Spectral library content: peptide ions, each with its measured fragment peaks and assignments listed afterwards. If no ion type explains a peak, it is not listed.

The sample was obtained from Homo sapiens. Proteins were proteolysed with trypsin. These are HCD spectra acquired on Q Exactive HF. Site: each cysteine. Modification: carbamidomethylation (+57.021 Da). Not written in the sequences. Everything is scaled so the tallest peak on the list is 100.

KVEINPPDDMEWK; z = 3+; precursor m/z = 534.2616
```
102.0551[21] = imm(E)
104.0527[29] = imm(M)
129.1022[100] = y1-H2O
130.0864[44] = y1-NH3
147.1127[90] = y1
159.0916[39] = imm(W)
333.1908[51] = y2
357.2132[22] = b3
470.2971[31] = b4
509.2191[41] = y8²⁺
567.3133[60] = b5-NH3
584.3449[33] = b5
708.3058[16] = y5
823.3306[23] = y6
920.3811[72] = y7
```
Confidence: very high, 99%

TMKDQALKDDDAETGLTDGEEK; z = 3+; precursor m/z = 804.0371
```
101.0711[7] = imm(Q)
102.0551[5] = imm(E)
129.1023[100] = y1-H2O
130.0867[6] = y1-NH3
147.1126[13] = y1
205.1004[49] = a2
233.0949[12] = b2
244.1288[6] = internal KD
258.1449[12] = y2-H2O
260.1430[4] = internal MK
276.1551[16] = y2
315.1306[9] = internal DQA
387.1873[4] = y3-H2O
443.2248[5] = internal KDQA
462.2194[36] = y4
476.2162[13] = b4
516.2635[10] = b9²⁺
573.7771[10] = b10²⁺
577.2456[18] = y5
604.2791[9] = b5
631.2903[12] = b11²⁺
666.8083[4] = b12²⁺
675.3164[10] = b6
678.2923[40] = y6
726.6721[9] = y20³⁺
731.3295[11] = b13²⁺
771.3730[5] = b7-NH3
772.8430[4] = b14-H2O²⁺
781.8557[5] = b14²⁺
788.3965[19] = b7
791.3785[14] = y7
798.0264[9] = prec-H2O³⁺
811.8569[6] = y15²⁺
812.3546[7] = y15²⁺ iso1
830.3950[4] = y8-H2O
848.3994[59] = y8
868.4001[4] = y16²⁺
949.4462[73] = y9
959.4316[8] = y18-NH3²⁺
967.9474[5] = y18²⁺
968.4467[8] = y18²⁺ iso1
1016.4529[6] = y19-H2O²⁺
1025.4587[24] = y19²⁺
1060.4775[8] = y10-H2O
1078.4910[25] = y10
1089.5034[26] = y20²⁺
1149.5276[17] = y11
1332.6053[5] = b12
1494.6023[11] = y14
```
Confidence: very high, 99%